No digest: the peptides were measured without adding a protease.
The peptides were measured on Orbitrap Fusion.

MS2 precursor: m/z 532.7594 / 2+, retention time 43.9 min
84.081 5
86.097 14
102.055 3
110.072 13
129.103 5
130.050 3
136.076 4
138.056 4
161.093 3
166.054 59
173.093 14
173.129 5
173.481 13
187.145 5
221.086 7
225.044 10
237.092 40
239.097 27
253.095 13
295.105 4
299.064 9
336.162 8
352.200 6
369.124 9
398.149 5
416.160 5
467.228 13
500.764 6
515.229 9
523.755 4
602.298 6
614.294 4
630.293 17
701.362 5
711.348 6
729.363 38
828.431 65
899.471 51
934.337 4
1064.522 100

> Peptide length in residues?
The peptide is 9 residues long.

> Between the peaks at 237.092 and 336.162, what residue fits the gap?
Gap: 99.070 | Match: valine (V) | Residue mass: 99.068

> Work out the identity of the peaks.
166.054 = y1 +M[Oxidation]; 237.092 = y2 +A; 336.162 = y3 +V; 352.200 = b3 +TIH; 467.228 = b4 +D; 630.293 = b5 +Y; 729.363 = b6 +V; 828.431 = b7 +V; 899.471 = b8 +A; 102.055 = y1-CH4SO; 173.093 = y2-CH4SO; 711.348 = b6-H2O; 187.145 = a2; 602.298 = a5; 500.764 = parent-CH4SO^2+; 523.755 = parent-H2O^2+; 1064.522 = parent; 253.095 = internal-HD; 416.160 = internal-HDY; 515.229 = internal-HDYV; 86.097 = imm L/I; 110.072 = imm H; 136.076 = imm Y

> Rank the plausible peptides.
  TIHDYVVAM[Oxidation] (99%)